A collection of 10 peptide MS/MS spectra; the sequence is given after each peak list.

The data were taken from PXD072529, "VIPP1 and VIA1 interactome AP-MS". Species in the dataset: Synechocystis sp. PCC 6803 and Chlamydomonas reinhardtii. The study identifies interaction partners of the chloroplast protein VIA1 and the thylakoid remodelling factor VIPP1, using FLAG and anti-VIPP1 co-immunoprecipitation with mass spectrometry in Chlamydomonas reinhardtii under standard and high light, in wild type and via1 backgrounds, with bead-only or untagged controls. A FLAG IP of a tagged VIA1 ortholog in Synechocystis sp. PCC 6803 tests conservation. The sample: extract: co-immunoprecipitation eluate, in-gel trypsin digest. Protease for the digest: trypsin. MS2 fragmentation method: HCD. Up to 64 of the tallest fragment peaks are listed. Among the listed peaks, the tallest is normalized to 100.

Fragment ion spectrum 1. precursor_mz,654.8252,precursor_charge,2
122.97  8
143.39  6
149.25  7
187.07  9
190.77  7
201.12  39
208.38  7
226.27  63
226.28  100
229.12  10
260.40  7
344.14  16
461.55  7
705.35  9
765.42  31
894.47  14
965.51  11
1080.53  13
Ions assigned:
mz,ion
765.42,y7
894.47,y8
965.51,y9
1080.53,y10
229.12,b2
344.14,b3
201.12,a2
Peptide call: DLDAEGFATTLR
Probability correct: 90%
Other contenders: none
Calculated mass: 1307.6357 Da
Precursor mass error: +0.1 ppm
From protein: Uncharacterized protein (CHLRE_03g167250v5, A0A2K3DWU0)

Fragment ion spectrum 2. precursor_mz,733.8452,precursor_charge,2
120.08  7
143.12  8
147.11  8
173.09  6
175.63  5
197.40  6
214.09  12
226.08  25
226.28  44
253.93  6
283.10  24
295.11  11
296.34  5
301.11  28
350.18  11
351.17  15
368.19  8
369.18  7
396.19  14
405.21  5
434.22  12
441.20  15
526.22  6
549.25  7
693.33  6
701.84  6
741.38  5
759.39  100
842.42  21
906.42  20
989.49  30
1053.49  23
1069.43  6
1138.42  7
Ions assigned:
mz,ion
147.11,y1
434.22,y4
549.25,y5
759.39,y7
906.42,y8
1053.49,y9
301.11,b3
741.38,y7-18
842.42,y8-64
989.49,y9-64
226.08,b2-18
283.10,b3-18
396.19,b4-18
701.84,precursor-64(2+)
173.09,int. AT
295.11,int. FM(+15.99)
441.20,int. PLDD
120.08,imm F
Peptide call: ENGIFM(+15.99)PLDDATK
Probability correct: 99%
Other contenders: none
Calculated mass: 1465.6759 Da
Precursor mass error: -0.0 ppm
From protein: Eukaryotic translation initiation factor 3 subunit B (CHLRE_03g190100v5, A8IRV6)

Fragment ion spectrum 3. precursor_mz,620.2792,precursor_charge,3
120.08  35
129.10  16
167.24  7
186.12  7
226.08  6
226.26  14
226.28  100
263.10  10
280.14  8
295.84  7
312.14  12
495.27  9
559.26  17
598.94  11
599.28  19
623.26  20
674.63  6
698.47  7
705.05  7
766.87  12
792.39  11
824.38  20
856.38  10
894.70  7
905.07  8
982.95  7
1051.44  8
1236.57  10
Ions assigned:
mz,ion
623.26,y5
312.14,y5(2+)
856.38,y14(2+)
263.10,b2
1051.44,b8
1236.57,b10
559.26,y5-64
280.14,y5-64(2+)
824.38,y14-64(2+)
598.94,precursor-64(3+)
120.08,imm F
599.28,precursor-64(3+) iso1
Peptide call: FDTC(+57.02)LREEGKPM(+15.99)M(+15.99)GR
Probability correct: 90%
Other contenders: none
Calculated mass: 1857.8172 Da
Precursor mass error: -0.8 ppm
From protein: 2-oxoglutarate dehydrogenase, mitochondrial (CHLRE_12g537200v5, A0A2K3D581)

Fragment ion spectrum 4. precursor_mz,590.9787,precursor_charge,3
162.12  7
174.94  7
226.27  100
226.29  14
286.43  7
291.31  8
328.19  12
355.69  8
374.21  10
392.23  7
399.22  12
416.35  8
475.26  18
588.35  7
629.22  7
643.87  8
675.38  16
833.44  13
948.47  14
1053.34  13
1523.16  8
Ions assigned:
mz,ion
374.21,y4
475.26,y5
588.35,y6
675.38,y7
833.44,y9
948.47,y10
328.19,b3
399.22,b4
Peptide call: VDIAVDPLDGTSLTAAGR
Probability correct: 90%
Other contenders: none
Calculated mass: 1769.9159 Da
Precursor mass error: -0.9 ppm

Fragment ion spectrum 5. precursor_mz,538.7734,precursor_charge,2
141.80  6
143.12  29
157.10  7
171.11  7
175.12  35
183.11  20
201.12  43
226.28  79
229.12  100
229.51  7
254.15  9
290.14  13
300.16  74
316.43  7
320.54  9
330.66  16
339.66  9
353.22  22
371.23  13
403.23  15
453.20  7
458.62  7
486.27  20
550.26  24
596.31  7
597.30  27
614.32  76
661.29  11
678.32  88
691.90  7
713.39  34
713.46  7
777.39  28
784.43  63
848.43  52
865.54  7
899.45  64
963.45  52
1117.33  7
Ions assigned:
mz,ion
175.12,y1
290.14,y2
403.23,y3
550.26,y4
678.32,y5
339.66,y5(2+)
777.39,y6
848.43,y7
963.45,y8
229.12,b2
300.16,b3
486.27,y4-64
614.32,y5-64
661.29,y5-17
330.66,y5-18(2+)
713.39,y6-64
784.43,y7-64
899.45,y8-64
201.12,a2
143.12,int. AV-28
171.11,int. AV
Peptide call: LDAVQM(+15.99)IDR
Probability correct: 99%
Other contenders: none
Calculated mass: 1075.5332 Da
Precursor mass error: -0.9 ppm
From protein: Uncharacterized protein (CHLRE_13g576400v5, A8HT91)

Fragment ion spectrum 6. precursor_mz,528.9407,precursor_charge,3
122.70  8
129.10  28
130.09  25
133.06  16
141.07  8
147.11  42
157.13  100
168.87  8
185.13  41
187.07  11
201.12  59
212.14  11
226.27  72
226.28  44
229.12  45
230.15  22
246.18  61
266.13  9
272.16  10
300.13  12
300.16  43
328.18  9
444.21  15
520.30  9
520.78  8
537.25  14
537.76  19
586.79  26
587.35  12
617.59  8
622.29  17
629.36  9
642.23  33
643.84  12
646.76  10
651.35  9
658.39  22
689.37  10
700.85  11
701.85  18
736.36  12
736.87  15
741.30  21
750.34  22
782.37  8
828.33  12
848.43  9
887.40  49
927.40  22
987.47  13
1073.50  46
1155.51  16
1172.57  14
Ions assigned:
mz,ion
147.11,y1
246.18,y2
622.29,y5
750.34,y6
887.40,y7
444.21,y7(2+)
1073.50,y9
537.25,y9(2+)
1172.57,y10
586.79,y10(2+)
700.85,y12(2+)
736.36,y13(2+)
185.13,b2
300.16,b3
129.10,y1-18
130.09,y1-17
157.13,a2
272.16,a3
187.07,int. AD
201.12,int. DI-28
229.12,int. DI
266.13,int. HQ
328.18,int. DIV
537.76,y9(2+) iso1
736.87,y13(2+) iso1
Peptide call: LADIVSVHQC(+57.02)TDVK
Probability correct: 99%
Other contenders: none
Calculated mass: 1583.7977 Da
Precursor mass error: +1.6 ppm
From protein: Uncharacterized protein (CHLRE_06g269950v5, A8HW56)

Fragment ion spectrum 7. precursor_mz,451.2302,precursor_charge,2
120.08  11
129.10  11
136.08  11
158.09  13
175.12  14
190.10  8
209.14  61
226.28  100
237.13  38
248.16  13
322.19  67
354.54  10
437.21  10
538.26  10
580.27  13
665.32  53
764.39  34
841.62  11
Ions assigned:
mz,ion
175.12,y1
322.19,y2
437.21,y3
665.32,y5
764.39,y6
237.13,b2
580.27,b5
158.09,y1-17
209.14,a2
120.08,imm F
Peptide call: HVLDDFR
Probability correct: 99%
Other contenders: none
Calculated mass: 900.4454 Da
Precursor mass error: +0.5 ppm
From protein: dolichyl-diphosphooligosaccharide--protein glycotransferase (CHLRE_07g330100v5, A0A2K3DJV9)

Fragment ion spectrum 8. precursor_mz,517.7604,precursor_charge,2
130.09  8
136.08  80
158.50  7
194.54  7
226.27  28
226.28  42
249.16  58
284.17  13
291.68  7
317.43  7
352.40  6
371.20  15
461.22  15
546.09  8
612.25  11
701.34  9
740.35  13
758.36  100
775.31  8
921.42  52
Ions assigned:
mz,ion
284.17,y2
371.20,y3
701.34,y6
758.36,y7
921.42,y8
461.22,y8(2+)
130.09,y1-17
740.35,y7-18
249.16,a2
136.08,imm Y
Peptide call: IYGGC(+57.02)LSHK
Probability correct: 99%
Other contenders: none
Calculated mass: 1033.5015 Da
Precursor mass error: +4.6 ppm
From protein: Uncharacterized protein (CHLRE_16g661050v5, A8J8P4)

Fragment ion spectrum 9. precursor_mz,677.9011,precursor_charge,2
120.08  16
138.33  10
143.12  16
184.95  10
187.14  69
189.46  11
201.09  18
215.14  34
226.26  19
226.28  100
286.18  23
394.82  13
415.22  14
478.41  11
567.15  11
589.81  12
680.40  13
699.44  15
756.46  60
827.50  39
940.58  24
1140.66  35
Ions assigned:
mz,ion
699.44,y7
756.46,y8
827.50,y9
940.58,y10
1140.66,y12
215.14,b2
286.18,b3
415.22,b4
187.14,a2
201.09,int. AE
Peptide call: TLAELAGPLAASLK
Probability correct: 90%
Other contenders: none
Calculated mass: 1353.7868 Da
Precursor mass error: +0.6 ppm
From protein: Uncharacterized protein (CHLRE_09g415550v5, A8J4Z4)

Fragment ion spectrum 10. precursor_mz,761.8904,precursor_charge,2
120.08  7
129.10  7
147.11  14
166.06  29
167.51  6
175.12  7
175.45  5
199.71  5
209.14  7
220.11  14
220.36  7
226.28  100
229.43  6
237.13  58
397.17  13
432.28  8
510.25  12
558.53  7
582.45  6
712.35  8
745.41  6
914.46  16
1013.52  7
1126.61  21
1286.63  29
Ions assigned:
mz,ion
147.11,y1
432.28,y4
914.46,y8
1013.52,y9
1126.61,y10
1286.63,y11
712.35,y12(2+)
237.13,b2
397.17,b3
510.25,b4
129.10,y1-18
209.14,a2
120.08,imm F
Peptide call: VHC(+57.02)LVGDYFTALK
Probability correct: 99%
Other contenders: none
Calculated mass: 1521.7650 Da
Precursor mass error: +0.8 ppm
From protein: Eukaryotic translation initiation factor 3 subunit L (CHLRE_17g697450v5, A0A2K3CNQ0)